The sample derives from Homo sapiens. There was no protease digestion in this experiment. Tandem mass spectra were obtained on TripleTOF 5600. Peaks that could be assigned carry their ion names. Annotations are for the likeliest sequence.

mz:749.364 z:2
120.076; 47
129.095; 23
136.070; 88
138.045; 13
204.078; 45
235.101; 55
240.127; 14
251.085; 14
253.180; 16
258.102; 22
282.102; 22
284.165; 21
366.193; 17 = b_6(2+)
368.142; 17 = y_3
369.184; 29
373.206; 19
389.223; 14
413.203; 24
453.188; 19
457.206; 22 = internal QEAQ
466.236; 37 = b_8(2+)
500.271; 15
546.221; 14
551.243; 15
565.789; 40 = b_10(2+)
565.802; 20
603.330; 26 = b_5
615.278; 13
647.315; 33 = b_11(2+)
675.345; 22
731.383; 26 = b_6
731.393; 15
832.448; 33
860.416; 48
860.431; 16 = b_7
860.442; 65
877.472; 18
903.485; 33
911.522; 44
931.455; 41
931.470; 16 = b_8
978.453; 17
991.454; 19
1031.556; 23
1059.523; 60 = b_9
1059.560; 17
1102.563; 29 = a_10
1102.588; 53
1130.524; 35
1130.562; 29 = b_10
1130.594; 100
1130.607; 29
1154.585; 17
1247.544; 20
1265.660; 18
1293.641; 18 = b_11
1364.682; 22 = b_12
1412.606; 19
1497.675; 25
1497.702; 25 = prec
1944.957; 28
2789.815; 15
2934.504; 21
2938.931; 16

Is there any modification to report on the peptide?
No.

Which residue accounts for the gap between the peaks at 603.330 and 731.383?
Gap of 128.053 observed, consistent with residue mass 128.059 for glutamine (Q).

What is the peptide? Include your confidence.
- RAVEFQEAQAYAD 99%

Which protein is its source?
Ras-related protein Rab-5C (RAB5C, P51148), residues 142 to 154.